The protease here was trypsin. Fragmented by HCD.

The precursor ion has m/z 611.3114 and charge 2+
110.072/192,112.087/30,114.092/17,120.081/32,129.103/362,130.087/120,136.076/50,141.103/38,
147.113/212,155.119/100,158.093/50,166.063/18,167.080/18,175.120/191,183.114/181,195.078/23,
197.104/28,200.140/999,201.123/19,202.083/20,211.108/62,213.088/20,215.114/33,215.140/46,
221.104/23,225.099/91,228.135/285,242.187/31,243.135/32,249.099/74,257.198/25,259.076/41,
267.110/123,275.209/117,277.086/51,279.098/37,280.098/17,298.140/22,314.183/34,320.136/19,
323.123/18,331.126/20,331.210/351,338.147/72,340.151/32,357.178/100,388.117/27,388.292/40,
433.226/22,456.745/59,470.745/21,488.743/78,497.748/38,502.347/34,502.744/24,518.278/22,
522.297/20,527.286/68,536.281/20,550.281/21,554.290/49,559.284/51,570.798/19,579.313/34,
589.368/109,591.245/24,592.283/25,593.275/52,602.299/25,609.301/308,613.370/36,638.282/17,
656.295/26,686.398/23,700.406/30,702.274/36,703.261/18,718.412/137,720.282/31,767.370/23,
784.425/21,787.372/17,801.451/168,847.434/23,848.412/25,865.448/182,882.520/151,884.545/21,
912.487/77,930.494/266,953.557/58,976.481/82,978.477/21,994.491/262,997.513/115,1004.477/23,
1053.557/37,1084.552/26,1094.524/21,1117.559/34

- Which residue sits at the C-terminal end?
  That is lysine (K).

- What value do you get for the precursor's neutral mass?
  The value is 1220.608 Da, the product of (m/z − 1.00728) and 2.

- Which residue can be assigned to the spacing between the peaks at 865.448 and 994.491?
  A residue mass of 129.043, that of glutamate (E), matches the observed gap of 129.043.

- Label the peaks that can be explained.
  147.113 -> y1 +K; 275.209 -> y2 +K; 388.292 -> y3 +L; 589.368 -> y5 +SN; 718.412 -> y6 +E; 865.448 -> y7 +M[+15.9949]; 433.226 -> y7^2+; 994.491 -> y8 +E; 497.748 -> y8^2+; 554.290 -> y9^2+ +L; 228.135 -> b2 +NL; 357.178 -> b3 +E; 720.282 -> b6 +M[+15.9949]ES; 129.103 -> y1-H2O; 130.087 -> y1-NH3; 257.198 -> y2-H2O; 700.406 -> y6-H2O; 801.451 -> y7-CH4SO; 847.434 -> y7-H2O; 930.494 -> y8-CH4SO; 976.481 -> y8-H2O; 488.743 -> y8-H2O^2+; 211.108 -> b2-NH3; 340.151 -> b3-NH3; 656.295 -> b6-CH4SO; 702.274 -> b6-H2O; 703.261 -> b6-NH3; 200.140 -> a2; 579.313 -> parent-CH4SO^2+; 202.083 -> int. SN; 215.140 -> int. LE-CO; 242.187 -> int. LK; 243.135 -> int. LE; 259.076 -> int. EM[+15.9949]-H2O; 277.086 -> int. EM[+15.9949]; 331.126 -> int. ESN

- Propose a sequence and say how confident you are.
  1) NLEM[+15.9949]ESNLKK	99%